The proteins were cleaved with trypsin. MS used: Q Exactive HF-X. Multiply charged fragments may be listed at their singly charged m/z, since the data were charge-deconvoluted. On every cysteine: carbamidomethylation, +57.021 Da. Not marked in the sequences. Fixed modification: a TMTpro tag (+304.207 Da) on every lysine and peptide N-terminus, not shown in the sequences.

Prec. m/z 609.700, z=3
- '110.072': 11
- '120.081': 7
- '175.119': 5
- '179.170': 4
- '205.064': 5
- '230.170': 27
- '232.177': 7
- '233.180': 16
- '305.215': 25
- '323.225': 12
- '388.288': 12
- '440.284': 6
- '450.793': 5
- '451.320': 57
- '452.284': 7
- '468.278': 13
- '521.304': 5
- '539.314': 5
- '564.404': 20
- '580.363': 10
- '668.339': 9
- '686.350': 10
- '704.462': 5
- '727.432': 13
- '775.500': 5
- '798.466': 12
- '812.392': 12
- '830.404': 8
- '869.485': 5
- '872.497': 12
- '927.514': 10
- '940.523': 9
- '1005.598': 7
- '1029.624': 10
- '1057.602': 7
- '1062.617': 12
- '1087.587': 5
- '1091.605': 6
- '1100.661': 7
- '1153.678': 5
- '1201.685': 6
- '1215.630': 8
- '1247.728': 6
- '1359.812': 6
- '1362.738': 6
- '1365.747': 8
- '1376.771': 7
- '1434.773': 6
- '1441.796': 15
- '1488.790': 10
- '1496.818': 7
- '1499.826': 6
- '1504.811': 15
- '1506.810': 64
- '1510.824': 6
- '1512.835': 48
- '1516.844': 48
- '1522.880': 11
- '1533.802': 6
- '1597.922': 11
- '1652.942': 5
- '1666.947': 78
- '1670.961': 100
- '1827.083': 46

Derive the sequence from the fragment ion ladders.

Precursor (3+) at m/z 609.700: neutral mass 1826.078 Da.

y series, reading in from the C-terminus, initial value water plus a proton (19.018):
y1 451.320: +432.302 = K(+304.21)
y2 580.363: +129.043 = E
y3 727.432: +147.069 = F
y4 798.466: +71.034 = A
y5 927.514: +129.048 = E
y6 1359.812: +432.298 = K(+304.21)
Last y ion to whole peptide (MH+): 467.27 = Y with the terminal +304.21

Reading from the N-terminal end, the b series starts at a proton (1.007):
b1 468.278: +467.271 = Y with the terminal +304.21
b3 1029.624: +561.346 = a mass that would fit E + K(+304.21)
b4 1100.661: +71.037 = A
b5 1247.728: +147.067 = F
b6 1376.771: +129.043 = E
From the last b ion to the whole peptide (MH+ - H2O): 432.30 = K(+304.21)

YKEAFEK matches; calculated mass 1826.076 Da.

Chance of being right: 0.99
Annotation: {"451.320": "y1+", "1827.083": "parent+", "305.215": "whole tag", "727.432": "y3+", "468.278": "b1+", "798.466": "y4+", "927.514": "y5+", "580.363": "y2+", "1029.624": "b3+", "120.081": "imm. F", "1100.661": "b4+", "1376.771": "b6+", "1359.812": "y6+", "440.284": "a1+", "1247.728": "b5+", "450.793": "b2++"}